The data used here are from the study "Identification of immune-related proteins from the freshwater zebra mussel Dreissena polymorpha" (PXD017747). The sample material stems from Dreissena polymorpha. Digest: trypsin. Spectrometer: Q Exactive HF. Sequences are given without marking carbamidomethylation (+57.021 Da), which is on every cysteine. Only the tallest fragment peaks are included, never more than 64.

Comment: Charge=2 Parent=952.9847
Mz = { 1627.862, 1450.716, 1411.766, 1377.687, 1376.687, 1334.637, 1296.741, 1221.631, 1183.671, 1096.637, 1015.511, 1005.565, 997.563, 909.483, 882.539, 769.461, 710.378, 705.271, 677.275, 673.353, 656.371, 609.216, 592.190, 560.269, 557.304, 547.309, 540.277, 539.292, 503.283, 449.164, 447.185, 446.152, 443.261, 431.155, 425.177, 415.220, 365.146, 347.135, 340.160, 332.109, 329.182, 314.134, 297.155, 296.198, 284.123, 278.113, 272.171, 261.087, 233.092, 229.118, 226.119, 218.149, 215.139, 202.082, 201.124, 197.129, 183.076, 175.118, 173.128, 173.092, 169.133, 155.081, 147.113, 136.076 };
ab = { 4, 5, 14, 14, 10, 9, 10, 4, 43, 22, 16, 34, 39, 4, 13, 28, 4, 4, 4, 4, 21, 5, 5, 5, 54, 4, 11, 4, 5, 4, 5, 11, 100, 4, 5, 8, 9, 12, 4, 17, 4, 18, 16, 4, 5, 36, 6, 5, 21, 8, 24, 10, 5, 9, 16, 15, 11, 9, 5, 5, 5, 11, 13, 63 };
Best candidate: YNSEDLSVDILVNPQAK (near certain)
PTMs: none
Monoisotopic mass: 1903.9527 Da
Precursor mass error: +1.1 ppm
Matched intensity: 71%
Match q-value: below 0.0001
Species: Dreissena polymorpha
Measured neutral mass: 1903.955 Da
Annotated peaks: [(136.076, "imm. Y"), (147.113, "y1"), (201.124, "y2-NH3"), (202.082, "internal-NS"), (218.149, "y2"), (226.119, "internal-PQ"), (229.118, "internal-DL"), (261.087, "b2-NH3"), (278.113, "b2"), (297.155, "internal-PQA"), (329.182, "y3-NH3"), (332.109, "internal-SED"), (340.160, "internal-NPQ"), (347.135, "b3-H2O"), (365.146, "b3"), (415.220, "internal-DLSV"), (443.261, "y4"), (446.152, "internal-NSED"), (540.277, "y5-NH3"), (557.304, "y5"), (592.190, "b5-NH3"), (609.216, "b5"), (656.371, "y6"), (705.271, "b6-NH3"), (769.461, "y7"), (882.539, "y8"), (997.563, "y9"), (1096.637, "y10"), (1183.671, "y11"), (1296.741, "y12"), (1411.766, "y13"), (1627.862, "y15")]